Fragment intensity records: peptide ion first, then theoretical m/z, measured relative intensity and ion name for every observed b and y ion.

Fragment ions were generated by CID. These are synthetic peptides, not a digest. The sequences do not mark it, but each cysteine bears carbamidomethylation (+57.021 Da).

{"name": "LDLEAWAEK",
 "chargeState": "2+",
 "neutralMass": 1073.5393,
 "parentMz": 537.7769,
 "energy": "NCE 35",
 "mz": [229.118, 276.155, 342.202, 347.193, 423.721, 471.245, 533.272, 604.309, 728.361, 733.352, 799.398, 846.436, 928.441, 961.463],
 "intensity": [31, 6, 11, 15, 24, 17, 7, 64, 10, 54, 4, 100, 7, 16],
 "annotation": ["b2", "y2", "b3", "y3", "y7++", "b4", "y4", "y5", "b6", "y6", "b7", "y7", "b8", "y8"]}

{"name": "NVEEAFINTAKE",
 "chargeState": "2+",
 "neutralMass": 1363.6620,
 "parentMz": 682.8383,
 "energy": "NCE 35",
 "mz": [214.119, 276.155, 343.161, 347.193, 448.240, 472.204, 511.761, 543.241, 562.283, 576.283, 609.312, 625.817, 675.367, 690.309, 803.393, 822.436, 893.473, 917.436, 1018.484, 1022.515, 1089.521, 1151.558, 1217.616],
 "intensity": [13, 32, 14, 9, 19, 17, 2, 27, 65, 11, 14, 8, 15, 29, 55, 55, 42, 15, 16, 37, 62, 100, 16],
 "annotation": ["b2", "y2", "b3", "y3", "y4", "b4", "y9++", "b5", "y5", "y10++", "b11++", "y11++", "y6", "b6", "b7", "y7", "y8", "b8", "b9", "y9", "b10", "y10", "b11"]}

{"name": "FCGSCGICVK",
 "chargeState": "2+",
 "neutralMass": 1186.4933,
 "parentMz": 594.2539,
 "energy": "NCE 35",
 "mz": [246.181, 288.662, 308.106, 365.128, 406.212, 452.160, 519.296, 520.720, 576.317, 612.190, 736.348, 782.296, 823.380, 880.402, 942.327, 1040.432, 1041.395],
 "intensity": [3, 1, 21, 3, 21, 4, 4, 21, 95, 35, 15, 9, 12, 100, 4, 4, 10],
 "annotation": ["y2", "y5++", "b2", "b3", "y3", "b4", "y4", "y9++", "y5", "b5", "y6", "b7", "y7", "y8", "b8", "y9", "b9"]}

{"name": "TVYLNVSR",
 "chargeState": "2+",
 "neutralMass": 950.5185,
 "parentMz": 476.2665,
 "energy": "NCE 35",
 "mz": [201.123, 262.151, 361.219, 364.187, 376.208, 588.346, 690.382, 751.410],
 "intensity": [21, 3, 2, 7, 15, 10, 1, 100],
 "annotation": ["b2", "y2", "y3", "b3", "y6++", "y5", "b6", "y6"]}

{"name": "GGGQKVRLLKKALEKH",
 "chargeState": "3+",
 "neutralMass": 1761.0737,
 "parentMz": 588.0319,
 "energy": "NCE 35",
 "mz": [455.285, 519.333, 526.298, 527.294, 597.336, 618.899, 667.935, 675.441, 725.430, 731.983, 739.962, 796.012, 796.479, 804.009, 909.563, 1037.658],
 "intensity": [2, 9, 3, 1, 1, 1, 1, 3, 2, 3, 26, 4, 1, 100, 2, 2],
 "annotation": ["b9++", "b10++", "y4", "b6", "y5", "b12++", "y11++", "b13++", "y6", "y12++", "b14++", "y13++", "b8", "b15++", "b9", "b10"]}

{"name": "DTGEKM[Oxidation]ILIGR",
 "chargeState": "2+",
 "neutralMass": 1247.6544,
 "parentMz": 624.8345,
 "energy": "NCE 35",
 "mz": [232.140, 345.224, 403.146, 423.765, 458.309, 488.286, 516.797, 531.241, 567.321, 571.393, 678.276, 718.428, 791.360, 846.523, 904.444, 1017.529, 1032.587],
 "intensity": [9, 10, 5, 8, 11, 1, 18, 2, 100, 13, 2, 14, 2, 9, 3, 5, 1],
 "annotation": ["y2", "y3", "b4", "y7++", "y4", "y8++", "y9++", "b5", "y10++", "y5", "b6", "y6", "b7", "y7", "b8", "b9", "y9"]}

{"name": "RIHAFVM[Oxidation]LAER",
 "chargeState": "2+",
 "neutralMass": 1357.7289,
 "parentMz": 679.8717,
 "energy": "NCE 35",
 "mz": [270.192, 304.162, 313.182, 362.716, 367.697, 375.199, 407.251, 436.234, 441.231, 476.750, 478.288, 488.283, 492.776, 528.295, 545.279, 592.816, 601.821, 625.357, 635.318, 724.425, 734.387, 871.461, 881.455, 952.492, 984.545, 1055.582, 1089.551, 1184.625, 1202.635],
 "intensity": [15, 5, 6, 9, 3, 10, 14, 32, 5, 8, 24, 22, 34, 32, 24, 43, 22, 25, 24, 27, 13, 23, 14, 22, 20, 22, 16, 100, 42],
 "annotation": ["b2", "y2", "b5++", "b6++", "y6++", "y3", "b3", "b7++", "y7++", "y8++", "b4", "y4", "b8++", "b9++", "y9++", "b10++", "y10++", "b5", "y5", "b6", "y6", "b7", "y7", "y8", "b8", "b9", "y9", "b10", "y10"]}

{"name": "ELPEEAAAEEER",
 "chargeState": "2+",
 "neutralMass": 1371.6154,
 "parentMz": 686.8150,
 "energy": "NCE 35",
 "mz": [243.134, 304.162, 340.187, 433.204, 469.229, 562.247, 565.752, 598.272, 622.294, 633.284, 669.309, 704.321, 740.346, 775.358, 811.383, 904.401, 940.426, 1033.443, 1130.496, 1198.511, 1243.580],
 "intensity": [2, 2, 1, 6, 2, 10, 100, 2, 4, 17, 21, 13, 4, 8, 4, 4, 1, 2, 10, 3, 1],
 "annotation": ["b2", "y2", "b3", "y3", "b4", "y4", "y10++", "b5", "y11++", "y5", "b6", "y6", "b7", "y7", "b8", "y8", "b9", "y9", "y10", "b11", "y11"]}

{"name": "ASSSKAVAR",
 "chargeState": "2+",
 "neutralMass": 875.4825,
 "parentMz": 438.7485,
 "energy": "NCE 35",
 "mz": [159.076, 175.119, 246.156, 272.682, 316.198, 333.140, 345.224, 351.693, 359.714, 403.230, 416.262, 461.235, 532.273, 544.357, 631.389, 702.378, 718.421],
 "intensity": [10, 16, 14, 8, 17, 9, 27, 2, 98, 83, 100, 6, 12, 34, 35, 3, 22],
 "annotation": ["b2", "y1", "y2", "y5++", "y6++", "b4", "y3", "b8++", "y7++", "y8++", "y4", "b5", "b6", "y5", "y6", "b8", "y7"]}

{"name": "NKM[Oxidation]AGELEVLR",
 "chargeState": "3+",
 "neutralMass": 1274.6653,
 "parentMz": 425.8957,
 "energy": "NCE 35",
 "mz": [175.119, 194.139, 243.145, 258.661, 259.623, 288.203, 315.203, 324.145, 379.724, 380.687, 387.271, 390.181, 408.235, 445.208, 461.218, 494.742, 516.314, 517.271, 518.239, 551.284, 581.318, 629.398, 647.282, 758.441, 760.366, 889.408],
 "intensity": [11, 1, 9, 6, 5, 26, 63, 39, 3, 53, 70, 3, 8, 38, 6, 23, 100, 33, 10, 7, 4, 30, 45, 3, 9, 1],
 "annotation": ["y1", "y3++", "b2", "y4++", "b5++", "y2", "y5++", "b6++", "y6++", "b7++", "y3", "b3", "y7++", "b8++", "b4", "b9++", "y4", "y9++", "b5", "b10++", "y10++", "y5", "b6", "y6", "b7", "b8"]}

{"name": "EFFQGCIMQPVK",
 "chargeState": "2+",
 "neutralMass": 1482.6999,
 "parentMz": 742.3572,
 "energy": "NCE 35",
 "mz": [246.181, 277.118, 343.234, 424.187, 471.293, 530.768, 552.245, 602.333, 604.302, 609.267, 677.836, 715.417, 769.297, 875.448, 882.381, 932.469, 1013.422, 1060.528, 1141.480, 1207.596, 1238.533, 1337.602],
 "intensity": [4, 8, 87, 4, 43, 12, 11, 53, 70, 5, 7, 31, 5, 18, 14, 100, 38, 29, 72, 19, 2, 23],
 "annotation": ["y2", "b2", "y3", "b3", "y4", "y9++", "b4", "y5", "y10++", "b5", "y11++", "y6", "b6", "y7", "b7", "y8", "b8", "y9", "b9", "y10", "b10", "b11"]}

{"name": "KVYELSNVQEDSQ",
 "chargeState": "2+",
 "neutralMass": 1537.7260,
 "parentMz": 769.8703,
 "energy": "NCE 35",
 "mz": [234.108, 349.135, 360.700, 391.234, 478.178, 520.277, 595.806, 606.237, 633.361, 653.320, 696.836, 705.305, 720.393, 819.348, 834.436, 906.380, 933.504, 1019.464, 1061.563, 1148.507, 1190.605, 1305.632, 1311.570, 1392.664],
 "intensity": [1, 7, 1, 7, 12, 19, 5, 60, 62, 25, 83, 36, 25, 13, 19, 32, 100, 13, 45, 9, 28, 28, 8, 14],
 "annotation": ["y2", "y3", "b6++", "b3", "y4", "b4", "b10++", "y5", "b5", "b11++", "b12++", "y6", "b6", "y7", "b7", "y8", "b8", "y9", "b9", "y10", "b10", "b11", "y11", "b12"]}

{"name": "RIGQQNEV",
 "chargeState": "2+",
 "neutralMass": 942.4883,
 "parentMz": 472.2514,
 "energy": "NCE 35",
 "mz": [228.140, 247.129, 270.192, 292.169, 327.214, 349.191, 361.172, 413.712, 455.272, 489.230, 583.331, 617.289, 674.310, 697.374, 826.417],
 "intensity": [1, 3, 6, 1, 3, 6, 5, 100, 60, 4, 9, 3, 2, 12, 20],
 "annotation": ["b4++", "y2", "b2", "b5++", "b3", "b6++", "y3", "b7++", "b4", "y4", "b5", "y5", "y6", "b6", "b7"]}

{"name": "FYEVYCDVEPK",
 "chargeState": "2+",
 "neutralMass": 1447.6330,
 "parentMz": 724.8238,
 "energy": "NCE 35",
 "mz": [244.166, 311.139, 373.208, 374.171, 440.182, 455.702, 472.277, 539.250, 569.758, 587.304, 702.313, 747.334, 862.344, 910.398, 977.371, 1009.466, 1076.439, 1138.509, 1205.482, 1301.572, 1302.535],
 "intensity": [13, 24, 8, 2, 29, 2, 6, 23, 4, 11, 11, 33, 5, 100, 6, 46, 23, 60, 38, 2, 2],
 "annotation": ["y2", "b2", "y3", "y6++", "b3", "y7++", "y4", "b4", "y9++", "y5", "b5", "y6", "b6", "y7", "b7", "y8", "b8", "y9", "b9", "y10", "b10"]}